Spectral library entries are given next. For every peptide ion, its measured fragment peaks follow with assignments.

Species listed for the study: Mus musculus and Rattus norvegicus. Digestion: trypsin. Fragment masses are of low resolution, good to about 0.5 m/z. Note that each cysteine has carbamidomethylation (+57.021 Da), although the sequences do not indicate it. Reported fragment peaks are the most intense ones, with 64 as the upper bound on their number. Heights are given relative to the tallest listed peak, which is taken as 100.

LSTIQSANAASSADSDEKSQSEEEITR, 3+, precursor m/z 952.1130
397.20: 3.6
498.29: 3.4
525.49: 8.6 b5-H2O
603.49: 4.8
636.84: 5.7
650.52: 4.5
652.38: 3.6
702.37: 5.4
708.35: 4.8
725.91: 14.7
758.80: 5.0
763.23: 6.3
769.44: 9.3 y13++
776.15: 5.0
777.51: 3.4
814.26: 5.7
826.91: 4.5
839.27: 4.3
842.44: 6.6
846.75: 5.9
852.06: 11.1 y24+++
858.15: 17.0
862.57: 12.7 y15++
863.53: 4.1
867.89: 4.3
874.08: 21.5
879.35: 38.3
879.97: 27.4
906.21: 17.7 y16++
913.11: 4.5
913.96: 8.6
914.86: 10.0 y26+++
922.68: 8.2
925.42: 10.9
938.56: 7.0
940.66: 35.2 b10-NH3 or y17-H2O++
960.70: 5.2
967.66: 19.0
985.23: 48.1 y18++
1020.65: 12.7 y19++
1026.56: 10.0
1068.53: 7.3
1077.46: 19.3
1078.06: 15.6
1078.89: 16.8 y9
1113.06: 12.7 y21++
1113.79: 22.9
1156.86: 100.0 y22++
1157.64: 46.7
1206.95: 10.9 y10
1212.14: 96.8
1212.85: 32.9
1220.96: 56.0 y23++
1222.12: 7.5
1232.26: 3.9
1233.88: 3.9 b24++
1281.59: 5.2
1292.72: 4.3
1327.63: 17.0 y25++
1328.43: 8.8
1341.52: 5.0
1371.63: 6.3
1387.80: 5.0
1595.11: 4.8
Certainty: 99%

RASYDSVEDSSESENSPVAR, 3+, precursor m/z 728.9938
280.46: 9.4
321.41: 6.5
402.07: 8.2
424.11: 8.2
442.33: 66.5 y4
443.36: 6.5 y4 M+1
472.06: 11.2
482.33: 12.4
489.41: 6.5
508.07: 22.9
509.26: 8.2
512.36: 12.9 y5-NH3 or b9++
529.38: 38.8 y5
530.37: 8.8 y5 M+1
555.88: 6.5 b10++
581.98: 17.1 y11++
612.90: 12.9
625.41: 14.1 y6-H2O
626.52: 12.9
630.63: 12.4
640.23: 8.8
643.43: 38.8 y6
655.16: 41.8
657.30: 9.4
664.41: 52.3
680.27: 13.5 b6
695.37: 27.6
698.96: 18.8
707.37: 41.8 b13++
711.32: 36.5
712.58: 6.5
717.13: 73.5
719.45: 9.4
720.14: 55.3
734.43: 10.0
744.23: 8.2
753.87: 44.1
763.05: 17.7 b14-H2O++
763.95: 10.0
771.75: 55.3 b14++
772.51: 43.5
779.32: 8.2 b7
791.35: 6.5
829.05: 20.6 b15++
859.47: 30.6 y8
860.31: 20.6 y8 M+1
863.58: 41.8 b16-H2O++
872.37: 100.0 b16++
873.11: 45.3
922.61: 25.9
941.71: 12.9
962.60: 7.6
970.54: 43.5 b18++
988.56: 16.5 y9
997.28: 28.2
1006.27: 81.8 b19++
1007.05: 36.5
1033.95: 8.2
1072.30: 7.6
1080.47: 9.4
1111.63: 24.1
1325.89: 7.6
1357.57: 10.6
1692.84: 11.2
Certainty: 99%